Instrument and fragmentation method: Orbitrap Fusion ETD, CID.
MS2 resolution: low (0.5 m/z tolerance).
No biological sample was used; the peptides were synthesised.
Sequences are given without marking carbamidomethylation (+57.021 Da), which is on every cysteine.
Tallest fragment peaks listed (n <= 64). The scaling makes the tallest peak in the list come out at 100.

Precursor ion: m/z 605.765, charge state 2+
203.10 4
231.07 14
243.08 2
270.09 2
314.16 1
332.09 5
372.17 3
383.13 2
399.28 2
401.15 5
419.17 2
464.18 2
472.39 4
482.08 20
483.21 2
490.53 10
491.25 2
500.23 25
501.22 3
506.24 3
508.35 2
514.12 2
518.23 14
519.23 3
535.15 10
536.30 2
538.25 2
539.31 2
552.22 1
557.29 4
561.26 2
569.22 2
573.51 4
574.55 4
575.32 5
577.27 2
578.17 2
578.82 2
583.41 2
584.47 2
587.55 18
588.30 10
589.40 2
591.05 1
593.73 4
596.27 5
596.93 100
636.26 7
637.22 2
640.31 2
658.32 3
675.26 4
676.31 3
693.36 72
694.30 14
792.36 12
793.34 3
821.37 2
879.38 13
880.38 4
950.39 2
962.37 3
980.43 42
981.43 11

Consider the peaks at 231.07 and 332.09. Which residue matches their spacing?
Observed difference: 101.02. Matching residue: threonine (T). Residue mass: 101.05.

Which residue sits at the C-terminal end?
It is histidine (H).

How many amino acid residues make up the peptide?
11 residues long.

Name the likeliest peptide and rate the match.
1) TETSVGTYESH | 99%

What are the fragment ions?
ion	m/z
y2	243.08
y3	372.17
y4	535.15
y5	636.26
y6	693.36
y7	792.36
y8	879.38
y9	980.43
y9++	490.53
b2	231.07
b3	332.09
b4	419.17
b5	518.23
b6	575.32
y6-H2O	675.26
y9-H2O	962.37
b4-H2O	401.15
b5-H2O	500.23
b6-H2O	557.29
b7-H2O	658.32
b8-H2O	821.37
a2	203.10
parent-H2O++	596.93
b5-H2O isotope	501.22
b5 isotope	519.23
y4 isotope	536.30
y5 isotope	637.22
y6 isotope	694.30
y7 isotope	793.34
y8 isotope	880.38
y9 isotope	981.43

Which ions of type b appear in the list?
b2, b3, b4, b5 and b6.

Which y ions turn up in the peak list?
y2, y3, y4, y5, y6, y7, y8 and y9.

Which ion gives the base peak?
m/z 596.93 corresponds to parent-H2O++, i.e. the whole peptide after loss of water.

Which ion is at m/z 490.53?
The peak at m/z 490.53 comes from y9++, that is, the last 9 residues (TSVGTYESH), charge 2+.